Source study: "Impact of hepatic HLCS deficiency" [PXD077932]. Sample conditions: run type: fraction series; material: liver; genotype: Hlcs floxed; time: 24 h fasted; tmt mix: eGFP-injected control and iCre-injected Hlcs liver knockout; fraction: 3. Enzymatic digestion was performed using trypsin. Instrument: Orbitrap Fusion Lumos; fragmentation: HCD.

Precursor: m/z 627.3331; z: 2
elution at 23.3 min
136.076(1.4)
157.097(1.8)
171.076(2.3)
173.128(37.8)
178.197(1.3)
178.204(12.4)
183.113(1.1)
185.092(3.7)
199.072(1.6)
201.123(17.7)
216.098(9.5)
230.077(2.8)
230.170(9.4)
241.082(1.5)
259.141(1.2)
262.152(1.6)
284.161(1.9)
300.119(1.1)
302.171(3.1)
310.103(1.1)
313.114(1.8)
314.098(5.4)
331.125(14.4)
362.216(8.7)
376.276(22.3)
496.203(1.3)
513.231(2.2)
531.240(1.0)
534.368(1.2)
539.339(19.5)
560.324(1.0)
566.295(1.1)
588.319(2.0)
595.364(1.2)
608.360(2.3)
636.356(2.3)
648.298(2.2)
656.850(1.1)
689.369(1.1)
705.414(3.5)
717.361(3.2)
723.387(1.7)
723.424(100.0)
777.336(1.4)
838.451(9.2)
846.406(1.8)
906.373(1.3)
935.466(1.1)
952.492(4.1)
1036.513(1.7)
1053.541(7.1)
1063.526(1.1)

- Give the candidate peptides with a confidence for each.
  TVTNDPSYK[TMT6plex] - very high

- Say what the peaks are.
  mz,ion
723.424,y4
173.128,a2
376.276,y1
539.339,y2
201.123,b2
331.125,internal-TND
216.098,internal-TN
230.170,tag ion
838.451,y5
362.216,y4²⁺
1053.541,y7
952.492,y6
185.092,internal-PS
705.414,y4-H2O
302.171,b3
230.077,internal-ND
608.360,y3-H2O
513.231,b5-H2O
284.161,b3-H2O
313.114,internal-TND-H2O
157.097,internal-PS-CO
1036.513,y7-NH3
136.076,immonium Y
183.113,b2-H2O
300.119,internal-DPS
935.466,y6-NH3
531.240,b5

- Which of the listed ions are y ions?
  y1, y2, y4, y5, y6 and y7.